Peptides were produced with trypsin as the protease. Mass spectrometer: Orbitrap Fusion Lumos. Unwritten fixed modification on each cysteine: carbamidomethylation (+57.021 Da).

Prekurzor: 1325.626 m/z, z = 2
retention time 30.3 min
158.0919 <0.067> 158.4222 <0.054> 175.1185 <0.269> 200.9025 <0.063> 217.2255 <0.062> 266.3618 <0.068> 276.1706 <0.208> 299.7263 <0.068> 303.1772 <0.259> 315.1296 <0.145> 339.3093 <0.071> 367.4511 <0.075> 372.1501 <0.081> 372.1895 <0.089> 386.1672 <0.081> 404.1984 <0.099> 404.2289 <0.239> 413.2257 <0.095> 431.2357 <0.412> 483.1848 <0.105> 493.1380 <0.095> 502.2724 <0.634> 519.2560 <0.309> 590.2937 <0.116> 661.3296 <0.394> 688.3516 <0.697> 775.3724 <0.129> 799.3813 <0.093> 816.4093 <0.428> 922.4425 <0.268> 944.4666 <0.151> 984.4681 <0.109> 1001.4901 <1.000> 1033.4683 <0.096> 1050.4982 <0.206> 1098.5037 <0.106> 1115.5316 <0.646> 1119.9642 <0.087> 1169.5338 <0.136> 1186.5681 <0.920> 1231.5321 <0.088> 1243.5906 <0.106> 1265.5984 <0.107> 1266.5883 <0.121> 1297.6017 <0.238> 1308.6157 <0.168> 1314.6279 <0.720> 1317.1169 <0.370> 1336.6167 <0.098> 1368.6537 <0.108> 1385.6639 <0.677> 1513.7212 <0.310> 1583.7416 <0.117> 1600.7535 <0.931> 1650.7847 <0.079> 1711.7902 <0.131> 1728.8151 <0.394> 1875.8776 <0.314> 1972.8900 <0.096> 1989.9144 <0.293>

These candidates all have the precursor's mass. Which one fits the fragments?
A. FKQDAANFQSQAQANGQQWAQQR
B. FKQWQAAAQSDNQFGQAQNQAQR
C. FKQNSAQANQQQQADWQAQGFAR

A = FKQDAANFQSQAQANGQQWAQQR.

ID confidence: firm, 99%
Fragment assignments: {"y1-NH3": 158.0919, "y1": 175.1185, "b2": 276.1706, "y2": 303.1772, "int QDA": 315.1296, "int DAAN": 372.1501, "int KQD": 372.1895, "int QDAA": 386.1672, "b3": 404.2289, "y3-H2O": 413.2257, "y3": 431.2357, "y4": 502.2724, "b4": 519.2560, "b5": 590.2937, "b6": 661.3296, "y5": 688.3516, "b7": 775.3724, "y6-NH3": 799.3813, "y6": 816.4093, "b8": 922.4425, "y7": 944.4666, "y8-NH3": 984.4681, "y8": 1001.4901, "b9-NH3": 1033.4683, "b9": 1050.4982, "y9-NH3": 1098.5037, "y9": 1115.5316, "y10-NH3": 1169.5338, "y10": 1186.5681, "y22-NH3++": 1243.5906, "b11": 1265.5984, "y11-NH3": 1297.6017, "y11": 1314.6279, "precursor-NH3++": 1317.1169, "b12": 1336.6167, "y12": 1385.6639, "y13": 1513.7212, "y14-NH3": 1583.7416, "y14": 1600.7535, "y15-NH3": 1711.7902, "y15": 1728.8151, "y16": 1875.8776, "y17-NH3": 1972.8900, "y17": 1989.9144}